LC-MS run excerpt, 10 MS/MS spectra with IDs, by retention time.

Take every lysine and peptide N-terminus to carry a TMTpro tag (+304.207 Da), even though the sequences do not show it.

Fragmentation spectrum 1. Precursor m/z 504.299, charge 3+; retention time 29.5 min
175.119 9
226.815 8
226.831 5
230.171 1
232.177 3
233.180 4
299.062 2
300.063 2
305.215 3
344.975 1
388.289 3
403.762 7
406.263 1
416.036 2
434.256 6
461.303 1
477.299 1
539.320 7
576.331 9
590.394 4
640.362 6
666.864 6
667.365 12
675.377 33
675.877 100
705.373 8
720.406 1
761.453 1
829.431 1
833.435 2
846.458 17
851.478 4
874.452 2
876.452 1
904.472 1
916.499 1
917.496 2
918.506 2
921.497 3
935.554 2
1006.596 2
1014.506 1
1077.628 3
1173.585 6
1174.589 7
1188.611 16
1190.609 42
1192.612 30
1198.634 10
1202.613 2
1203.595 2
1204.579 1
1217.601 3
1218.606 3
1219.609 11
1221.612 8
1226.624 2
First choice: EAAEQAKR
P(correct): 90%
Stretches of unproven order: none
Peak identities:
m/z 175.119: y1
m/z 305.215: whole tag
m/z 403.762: y4^2+
m/z 406.263: a1
m/z 434.256: b1
m/z 477.299: a2
m/z 539.320: y7^2+
m/z 576.331: b3
m/z 590.394: y2-NH3
m/z 705.373: b4
m/z 833.435: b5
m/z 904.472: b6
m/z 935.554: y5
m/z 1006.596: y6
m/z 1077.628: y7

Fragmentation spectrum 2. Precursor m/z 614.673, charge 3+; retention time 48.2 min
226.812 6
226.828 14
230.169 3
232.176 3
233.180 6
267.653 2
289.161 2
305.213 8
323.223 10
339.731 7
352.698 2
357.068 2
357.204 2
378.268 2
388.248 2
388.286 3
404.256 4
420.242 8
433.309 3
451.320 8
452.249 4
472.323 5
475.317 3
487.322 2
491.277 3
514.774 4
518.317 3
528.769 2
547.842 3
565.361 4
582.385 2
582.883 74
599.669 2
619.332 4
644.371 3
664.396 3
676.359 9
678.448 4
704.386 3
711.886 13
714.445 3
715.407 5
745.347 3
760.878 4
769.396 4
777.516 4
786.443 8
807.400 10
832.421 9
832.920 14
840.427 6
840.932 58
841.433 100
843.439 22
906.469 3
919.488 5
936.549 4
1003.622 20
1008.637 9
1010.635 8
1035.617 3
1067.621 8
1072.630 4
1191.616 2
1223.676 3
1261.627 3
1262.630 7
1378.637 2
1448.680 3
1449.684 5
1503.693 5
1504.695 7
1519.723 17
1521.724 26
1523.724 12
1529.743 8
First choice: DAQGMVEEAKR
P(correct): 90%
Stretches of unproven order: A9-R11
Peak identities:
m/z 305.213: whole tag
m/z 339.731: y3^2+
m/z 404.256: y4^2+
m/z 420.242: b1
m/z 491.277: b2
m/z 518.317: y6^2+
m/z 619.332: b3
m/z 676.359: b4
m/z 678.448: y3
m/z 711.886: y10^2+
m/z 807.400: b5
m/z 906.469: b6
m/z 936.549: y5
m/z 1035.617: y6
m/z 1223.676: y8

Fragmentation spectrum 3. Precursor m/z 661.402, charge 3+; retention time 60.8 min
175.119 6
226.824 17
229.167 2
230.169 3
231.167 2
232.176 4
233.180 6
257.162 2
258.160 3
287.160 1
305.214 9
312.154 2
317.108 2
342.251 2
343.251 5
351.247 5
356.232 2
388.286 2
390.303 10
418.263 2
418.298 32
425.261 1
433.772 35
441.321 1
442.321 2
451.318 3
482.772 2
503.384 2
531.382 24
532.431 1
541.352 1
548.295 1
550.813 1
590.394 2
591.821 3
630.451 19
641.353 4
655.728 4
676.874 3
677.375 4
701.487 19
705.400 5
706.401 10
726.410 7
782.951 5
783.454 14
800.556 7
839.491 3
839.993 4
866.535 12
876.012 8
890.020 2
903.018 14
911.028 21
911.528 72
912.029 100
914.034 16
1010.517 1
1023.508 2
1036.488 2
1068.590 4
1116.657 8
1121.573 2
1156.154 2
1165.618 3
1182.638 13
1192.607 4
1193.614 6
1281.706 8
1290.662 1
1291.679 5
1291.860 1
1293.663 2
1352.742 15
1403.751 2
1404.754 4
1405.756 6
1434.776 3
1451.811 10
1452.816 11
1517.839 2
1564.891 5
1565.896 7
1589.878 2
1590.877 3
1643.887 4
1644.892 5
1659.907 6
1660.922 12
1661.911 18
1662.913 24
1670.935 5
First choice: LIVAVNSDASTKR
P(correct): 99%
Stretches of unproven order: S7-D8, A9-K12
Peak identities:
m/z 175.119: y1
m/z 305.214: whole tag
m/z 317.108: NSD internal
m/z 390.303: a1
m/z 418.298: b1
m/z 425.261: y5-NH3^2+
m/z 433.772: y5^2+
m/z 482.772: y6-NH3^2+
m/z 503.384: a2
m/z 531.382: b2
m/z 590.394: y2-NH3
m/z 591.821: y8^2+
m/z 630.451: b3
m/z 641.353: y9^2+
m/z 655.728: precursor-NH3^3+
m/z 676.874: y10^2+
m/z 701.487: b4
m/z 726.410: y11^2+
m/z 782.951: y12^2+
m/z 800.556: b5
m/z 866.535: y5
m/z 1068.590: y7
m/z 1116.657: b8
m/z 1165.618: y8-NH3
m/z 1182.638: y8
m/z 1281.706: y9
m/z 1352.742: y10
m/z 1434.776: y11-NH3
m/z 1451.811: y11
m/z 1452.816: y11 isotope
m/z 1564.891: y12
m/z 1565.896: y12 isotope

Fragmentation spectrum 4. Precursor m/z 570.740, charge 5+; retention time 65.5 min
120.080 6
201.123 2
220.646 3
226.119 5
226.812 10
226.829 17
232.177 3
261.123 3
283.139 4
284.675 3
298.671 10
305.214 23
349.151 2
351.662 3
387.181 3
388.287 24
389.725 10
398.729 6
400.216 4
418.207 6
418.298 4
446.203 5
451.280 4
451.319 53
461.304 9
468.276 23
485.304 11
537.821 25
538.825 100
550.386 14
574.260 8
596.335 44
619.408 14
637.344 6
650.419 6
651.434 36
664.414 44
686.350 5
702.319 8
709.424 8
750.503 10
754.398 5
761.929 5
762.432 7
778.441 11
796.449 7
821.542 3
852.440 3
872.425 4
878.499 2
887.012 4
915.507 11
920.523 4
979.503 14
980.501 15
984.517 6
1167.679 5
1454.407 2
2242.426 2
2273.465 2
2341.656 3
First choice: YQISVKPQGYQQAVTVK
P(correct): 99%
Stretches of unproven order: V5-K6, P7-Y10
Peak identities:
m/z 283.139: PQG internal
m/z 305.214: whole tag
m/z 349.151: QGY internal
m/z 400.216: QAVT internal
m/z 446.203: PQGY internal
m/z 451.319: y1
m/z 468.276: b1
m/z 550.386: y2
m/z 574.260: PQGYQ internal
m/z 596.335: b2
m/z 619.408: SVK internal
m/z 651.434: y3
m/z 664.414: b6^2+
m/z 702.319: PQGYQQ internal
m/z 709.424: b3
m/z 750.503: y4
m/z 761.929: y11^2+
m/z 762.432: y11^2+ isotope
m/z 778.441: b4-H2O
m/z 796.449: b4
m/z 821.542: y5
m/z 878.499: b5-NH3
m/z 887.012: b10^2+

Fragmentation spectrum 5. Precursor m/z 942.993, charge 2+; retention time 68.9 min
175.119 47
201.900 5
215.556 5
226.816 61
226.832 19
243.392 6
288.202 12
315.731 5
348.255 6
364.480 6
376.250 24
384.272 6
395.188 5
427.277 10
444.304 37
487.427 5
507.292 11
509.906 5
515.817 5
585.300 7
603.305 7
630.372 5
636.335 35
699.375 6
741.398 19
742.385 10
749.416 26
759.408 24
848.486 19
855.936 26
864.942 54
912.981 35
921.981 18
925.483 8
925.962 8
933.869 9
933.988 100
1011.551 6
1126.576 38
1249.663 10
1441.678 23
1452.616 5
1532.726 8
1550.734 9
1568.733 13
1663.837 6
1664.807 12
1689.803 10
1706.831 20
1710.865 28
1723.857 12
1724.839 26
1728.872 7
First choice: AMEIVYDEADLRR
P(correct): 99%
Stretches of unproven order: A9-D10, L11-R12
Peak identities:
m/z 175.119: y1
m/z 348.255: a1
m/z 376.250: b1
m/z 427.277: y3-NH3
m/z 444.304: y3
m/z 507.292: b2
m/z 630.372: y5
m/z 636.335: b3
m/z 741.398: y6-H2O
m/z 742.385: y6-NH3
m/z 749.416: b4
m/z 759.408: y6
m/z 848.486: b5
m/z 855.936: b12^2+
m/z 933.988: precursor-H2O^2+
m/z 1011.551: b6
m/z 1126.576: b7
m/z 1249.663: y10
m/z 1441.678: b10
m/z 1710.865: b12

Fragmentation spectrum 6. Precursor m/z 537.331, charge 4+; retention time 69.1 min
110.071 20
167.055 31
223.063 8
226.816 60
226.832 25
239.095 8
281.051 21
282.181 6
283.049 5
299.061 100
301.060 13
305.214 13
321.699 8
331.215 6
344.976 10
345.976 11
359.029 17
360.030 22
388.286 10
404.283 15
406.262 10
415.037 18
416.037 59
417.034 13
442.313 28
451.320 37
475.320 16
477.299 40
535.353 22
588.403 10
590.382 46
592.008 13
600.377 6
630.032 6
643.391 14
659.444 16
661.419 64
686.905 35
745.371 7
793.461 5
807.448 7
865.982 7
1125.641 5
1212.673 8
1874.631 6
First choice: TAIALSSEWKK
P(correct): 99%
Stretches of unproven order: S7-E8
Peak identities:
m/z 305.214: whole tag
m/z 406.262: b1
m/z 442.313: y2^2+
m/z 451.320: y1
m/z 477.299: b2
m/z 535.353: y3^2+
m/z 590.382: b3
m/z 643.391: y5^2+
m/z 661.419: b4
m/z 686.905: y6^2+

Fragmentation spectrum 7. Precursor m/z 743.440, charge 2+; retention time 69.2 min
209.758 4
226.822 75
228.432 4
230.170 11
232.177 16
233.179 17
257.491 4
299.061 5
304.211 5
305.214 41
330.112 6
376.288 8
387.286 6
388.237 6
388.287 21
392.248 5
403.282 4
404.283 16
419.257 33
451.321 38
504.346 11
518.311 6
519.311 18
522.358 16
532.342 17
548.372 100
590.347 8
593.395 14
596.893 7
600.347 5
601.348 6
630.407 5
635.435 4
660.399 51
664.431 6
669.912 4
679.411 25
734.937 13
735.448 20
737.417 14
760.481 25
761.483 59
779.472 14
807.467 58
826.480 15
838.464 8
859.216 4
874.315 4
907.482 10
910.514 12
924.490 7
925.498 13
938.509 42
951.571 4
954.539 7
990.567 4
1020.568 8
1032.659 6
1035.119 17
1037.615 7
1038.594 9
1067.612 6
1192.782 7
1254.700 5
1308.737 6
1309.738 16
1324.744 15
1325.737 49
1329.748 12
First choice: NLQFMPK
P(correct): 99%
Stretches of unproven order: none
Peak identities:
m/z 305.214: whole tag
m/z 419.257: b1
m/z 451.321: y1
m/z 504.346: a2
m/z 532.342: b2
m/z 548.372: y2
m/z 660.399: b3
m/z 679.411: y3
m/z 779.472: a4
m/z 807.467: b4
m/z 826.480: y4
m/z 910.514: a5
m/z 938.509: b5
m/z 954.539: y5

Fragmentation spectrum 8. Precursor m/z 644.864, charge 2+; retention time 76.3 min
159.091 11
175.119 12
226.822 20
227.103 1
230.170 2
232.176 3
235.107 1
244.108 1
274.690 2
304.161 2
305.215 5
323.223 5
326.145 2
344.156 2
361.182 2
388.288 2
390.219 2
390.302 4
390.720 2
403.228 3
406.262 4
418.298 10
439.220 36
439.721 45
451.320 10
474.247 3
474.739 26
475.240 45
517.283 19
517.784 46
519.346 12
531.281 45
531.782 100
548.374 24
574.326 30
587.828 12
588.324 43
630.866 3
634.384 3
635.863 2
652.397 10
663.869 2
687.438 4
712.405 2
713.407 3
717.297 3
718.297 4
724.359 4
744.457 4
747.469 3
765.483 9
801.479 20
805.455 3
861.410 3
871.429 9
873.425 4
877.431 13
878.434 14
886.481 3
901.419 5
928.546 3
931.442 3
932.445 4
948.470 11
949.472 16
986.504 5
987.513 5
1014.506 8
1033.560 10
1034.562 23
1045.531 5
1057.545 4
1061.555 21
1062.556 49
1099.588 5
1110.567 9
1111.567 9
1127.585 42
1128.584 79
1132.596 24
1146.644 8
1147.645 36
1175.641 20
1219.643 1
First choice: IFSLYGER
P(correct): 90%
Stretches of unproven order: none
Peak identities:
m/z 175.119: y1
m/z 304.161: y2
m/z 305.215: whole tag
m/z 344.156: y3-NH3
m/z 361.182: y3
m/z 390.302: a1
m/z 418.298: b1
m/z 634.384: b3-H2O
m/z 635.863: precursor-H2O^2+
m/z 652.397: b3
m/z 724.359: y6
m/z 747.469: b4-H2O
m/z 765.483: b4
m/z 871.429: y7
m/z 928.546: b5

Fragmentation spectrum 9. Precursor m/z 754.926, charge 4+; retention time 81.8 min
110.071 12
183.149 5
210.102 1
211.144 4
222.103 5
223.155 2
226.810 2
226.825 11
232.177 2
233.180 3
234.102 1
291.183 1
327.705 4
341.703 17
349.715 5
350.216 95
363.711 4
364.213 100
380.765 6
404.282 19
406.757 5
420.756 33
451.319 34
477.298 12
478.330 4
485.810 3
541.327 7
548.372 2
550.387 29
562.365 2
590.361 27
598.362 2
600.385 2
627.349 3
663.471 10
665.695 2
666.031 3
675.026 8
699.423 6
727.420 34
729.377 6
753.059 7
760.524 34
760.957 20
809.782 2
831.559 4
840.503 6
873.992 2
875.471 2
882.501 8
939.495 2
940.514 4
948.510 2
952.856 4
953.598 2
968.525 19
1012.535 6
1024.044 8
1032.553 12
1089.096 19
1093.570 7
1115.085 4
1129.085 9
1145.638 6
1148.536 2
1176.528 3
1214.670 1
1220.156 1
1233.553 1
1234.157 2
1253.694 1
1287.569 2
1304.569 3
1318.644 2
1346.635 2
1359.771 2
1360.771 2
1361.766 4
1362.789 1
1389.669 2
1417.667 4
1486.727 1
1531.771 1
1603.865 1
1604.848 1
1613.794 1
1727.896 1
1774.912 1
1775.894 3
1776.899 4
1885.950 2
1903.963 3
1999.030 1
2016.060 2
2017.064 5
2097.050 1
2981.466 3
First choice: VWHILQGDQDLREQYAPLVK
P(correct): 99%
Stretches of unproven order: G7-D8, Q9-D10, L11-Q14
Peak identities:
m/z 110.071: Imm-H
m/z 183.149: PL-CO internal
m/z 211.144: PL internal
m/z 364.213: b3^2+
m/z 380.765: y4^2+
m/z 404.282: b1
m/z 420.756: b4^2+
m/z 451.319: y1
m/z 477.298: b5^2+
m/z 541.327: b6^2+
m/z 550.387: y2
m/z 562.365: a2
m/z 590.361: b2
m/z 627.349: b8^2+
m/z 663.471: y3
m/z 675.026: b14^3+
m/z 699.423: a3
m/z 727.420: b3
m/z 729.377: b15^3+
m/z 753.059: b16^3+
m/z 760.524: y4
m/z 760.957: y10^2+
m/z 809.782: y18^3+
m/z 831.559: y5
m/z 840.503: b4
m/z 873.992: y12-NH3^2+
m/z 882.501: y12^2+
m/z 939.495: b13-NH3^2+
m/z 968.525: y14^2+
m/z 1024.044: y15-NH3^2+
m/z 1032.553: y15^2+
m/z 1089.096: y16^2+
m/z 1093.570: b15^2+
m/z 1129.085: b16^2+
m/z 1145.638: y17^2+
m/z 1234.157: b18^2+
m/z 1253.694: b8

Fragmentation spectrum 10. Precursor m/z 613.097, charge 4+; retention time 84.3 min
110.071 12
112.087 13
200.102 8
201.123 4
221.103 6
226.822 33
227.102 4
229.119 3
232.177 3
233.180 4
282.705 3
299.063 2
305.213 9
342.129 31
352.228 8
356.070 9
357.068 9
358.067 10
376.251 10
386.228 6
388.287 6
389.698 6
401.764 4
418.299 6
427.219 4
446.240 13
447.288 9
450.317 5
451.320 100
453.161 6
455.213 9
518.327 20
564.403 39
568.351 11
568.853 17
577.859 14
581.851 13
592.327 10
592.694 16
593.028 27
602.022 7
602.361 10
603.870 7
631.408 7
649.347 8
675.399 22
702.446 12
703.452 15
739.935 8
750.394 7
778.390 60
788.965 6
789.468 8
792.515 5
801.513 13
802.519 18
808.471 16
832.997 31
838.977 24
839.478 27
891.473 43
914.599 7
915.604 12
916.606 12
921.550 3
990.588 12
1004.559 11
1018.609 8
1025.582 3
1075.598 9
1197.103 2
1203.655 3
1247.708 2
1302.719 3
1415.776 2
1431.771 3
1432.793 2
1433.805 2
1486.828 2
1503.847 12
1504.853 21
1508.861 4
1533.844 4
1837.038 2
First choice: ASEGELLAQVEPEDLIK
P(correct): 99%
Stretches of unproven order: S2-E3, D14-L15
Peak identities:
m/z 282.705: y2^2+
m/z 305.213: whole tag
m/z 342.129: PED internal
m/z 376.251: b1
m/z 451.320: y1
m/z 455.213: VEPE internal
m/z 564.403: y2
m/z 592.327: b3
m/z 649.347: b4
m/z 750.394: a5
m/z 778.390: b5
m/z 792.515: y4
m/z 891.473: b6
m/z 921.550: y5
m/z 1004.559: b7
m/z 1018.609: y6
m/z 1075.598: b8
m/z 1203.655: b9
m/z 1302.719: b10
m/z 1431.771: b11

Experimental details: Protein digestion was performed with trypsin. Which instrument? Orbitrap Fusion Lumos.